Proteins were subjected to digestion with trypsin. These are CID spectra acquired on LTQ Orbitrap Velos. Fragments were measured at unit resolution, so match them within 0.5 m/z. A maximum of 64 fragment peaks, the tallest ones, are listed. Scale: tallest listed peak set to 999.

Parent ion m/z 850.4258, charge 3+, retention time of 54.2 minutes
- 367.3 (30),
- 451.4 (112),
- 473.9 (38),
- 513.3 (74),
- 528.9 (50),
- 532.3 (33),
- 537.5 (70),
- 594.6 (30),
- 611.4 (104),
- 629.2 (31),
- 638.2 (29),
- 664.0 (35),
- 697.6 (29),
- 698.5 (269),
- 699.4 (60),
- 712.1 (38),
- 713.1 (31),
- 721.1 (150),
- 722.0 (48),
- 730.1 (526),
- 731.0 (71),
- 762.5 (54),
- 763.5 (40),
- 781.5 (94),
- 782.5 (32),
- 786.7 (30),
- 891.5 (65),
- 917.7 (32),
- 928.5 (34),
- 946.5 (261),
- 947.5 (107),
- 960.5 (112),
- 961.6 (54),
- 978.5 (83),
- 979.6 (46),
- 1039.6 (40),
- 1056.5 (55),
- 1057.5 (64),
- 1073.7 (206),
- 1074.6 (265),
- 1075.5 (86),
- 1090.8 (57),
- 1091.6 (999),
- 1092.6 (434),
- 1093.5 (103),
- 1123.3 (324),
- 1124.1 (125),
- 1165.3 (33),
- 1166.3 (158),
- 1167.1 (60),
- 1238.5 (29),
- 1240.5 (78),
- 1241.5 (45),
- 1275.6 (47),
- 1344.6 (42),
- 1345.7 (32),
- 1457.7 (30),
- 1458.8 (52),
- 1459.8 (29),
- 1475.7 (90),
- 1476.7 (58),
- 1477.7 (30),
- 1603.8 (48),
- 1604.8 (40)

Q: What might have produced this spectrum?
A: [iTRAQ8plex]-NIDDESLPSSIQTM[Oxidation]SC[Carbamidomethyl]K[iTRAQ8plex]
P(correct): 0.99

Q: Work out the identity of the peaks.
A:
y1 451.4
y2 611.4
y3 698.5
y5 946.5
y5^2 473.9
y6 1074.6
y10 1458.8
y10^2 730.1
y11^2 786.7
b2 532.3
b4 762.5
b5 891.5
b6 978.5
b7 1091.6
b9 1275.6
b11 1475.7
b12 1603.8
y5-H2O 928.5
y6-H2O 1056.5
y10-H2O^2 721.1
b6-H2O 960.5
b7-H2O 1073.7
y3 13C 699.4
y5 13C 947.5
b6 13C 979.6
y6 13C 1075.5
b7 13C 1092.6
y10 13C 1459.8
b11 13C 1476.7
b12 13C 1604.8